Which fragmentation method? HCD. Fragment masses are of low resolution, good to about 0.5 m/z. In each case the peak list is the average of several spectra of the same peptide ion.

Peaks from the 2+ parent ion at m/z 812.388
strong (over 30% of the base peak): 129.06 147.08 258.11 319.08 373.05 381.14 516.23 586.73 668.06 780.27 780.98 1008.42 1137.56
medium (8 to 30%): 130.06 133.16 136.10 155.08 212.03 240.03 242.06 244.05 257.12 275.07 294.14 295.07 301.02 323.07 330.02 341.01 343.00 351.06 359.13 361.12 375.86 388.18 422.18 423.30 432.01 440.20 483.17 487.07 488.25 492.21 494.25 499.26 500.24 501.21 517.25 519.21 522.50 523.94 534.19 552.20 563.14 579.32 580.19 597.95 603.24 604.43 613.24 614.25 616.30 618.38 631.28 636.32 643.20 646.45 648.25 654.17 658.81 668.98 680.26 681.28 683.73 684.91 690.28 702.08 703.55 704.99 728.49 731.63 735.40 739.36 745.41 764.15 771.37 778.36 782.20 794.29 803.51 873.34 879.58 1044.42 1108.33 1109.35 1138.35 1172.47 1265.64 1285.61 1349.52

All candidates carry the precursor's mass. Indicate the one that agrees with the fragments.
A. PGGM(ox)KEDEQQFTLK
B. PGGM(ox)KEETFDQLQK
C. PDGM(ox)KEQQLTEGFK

B.

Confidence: confident
Ions assigned:
  147.08 y1
  275.07 y2
  388.18 y3
  516.23 y4
  631.28 y5
  778.36 y6
  440.20 y7^2+
  1008.42 y8
  1137.56 y9
  1265.64 y10
  735.40 y12^2+
  155.08 b2
  212.03 b3
  359.13 b4
  487.07 b5
  616.30 b6
  373.05 b7^2+
  1108.33 b10
  1349.52 b12
  129.06 y1-H2O
  257.12 y2-H2O
  258.11 y2-NH3
  499.26 y4-NH3
  613.24 y5-H2O
  341.01 b4-H2O
  803.51 p-H2O^2+
  517.25 y4 isotope
  1109.35 b10 isotope